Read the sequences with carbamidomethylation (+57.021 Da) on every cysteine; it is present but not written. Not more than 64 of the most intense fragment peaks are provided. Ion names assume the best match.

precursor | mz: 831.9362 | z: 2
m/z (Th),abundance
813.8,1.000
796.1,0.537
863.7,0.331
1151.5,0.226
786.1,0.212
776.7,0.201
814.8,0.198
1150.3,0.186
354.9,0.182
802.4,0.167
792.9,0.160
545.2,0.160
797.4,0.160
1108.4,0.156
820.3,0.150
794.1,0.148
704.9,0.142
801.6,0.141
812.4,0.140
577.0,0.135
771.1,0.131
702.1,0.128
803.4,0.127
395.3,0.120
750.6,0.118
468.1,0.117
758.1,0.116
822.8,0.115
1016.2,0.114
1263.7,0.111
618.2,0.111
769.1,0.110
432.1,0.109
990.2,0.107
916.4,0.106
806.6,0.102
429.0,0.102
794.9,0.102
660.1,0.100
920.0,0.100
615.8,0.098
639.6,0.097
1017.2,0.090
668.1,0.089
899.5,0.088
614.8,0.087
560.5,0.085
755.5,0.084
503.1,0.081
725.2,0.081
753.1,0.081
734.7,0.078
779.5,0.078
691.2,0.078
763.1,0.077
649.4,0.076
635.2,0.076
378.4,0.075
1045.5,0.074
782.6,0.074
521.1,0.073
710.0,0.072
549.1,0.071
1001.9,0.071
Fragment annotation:
1150.3 y9
545.2 y4
822.8 parent-H2O++
1263.7 y10
432.1 y3
916.4 y7
1045.5 y8-H2O
Candidates, best first:
1) LTNALSFIEELEQR (confidence 0.90)
Modifications: none | Theoretical neutral mass: 1661.8625 Da | Precursor error: -2.8 ppm | Backbone bonds with an ion: 5 of 13 | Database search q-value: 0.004 | Protein: Cilia- and flagella-associated protein 58 central coiled coil domain-containing protein (PIBRA_LOCUS12722, A0A9P0TWP9) | Position in protein: 179-192 | Observed mass: 1661.858 Da | Order taken from the database: L1-A4, S6-F7, I8-E10, E12-R14

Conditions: Source organism: Pieris rapae rapae. Sample conditions: health: wild-caught adult male. The proteins had been digested by trypsin. The fragmentation method was CID, and the measurements were made on Orbitrap Fusion Lumos. Fragment masses are of low resolution, good to about 0.5 m/z.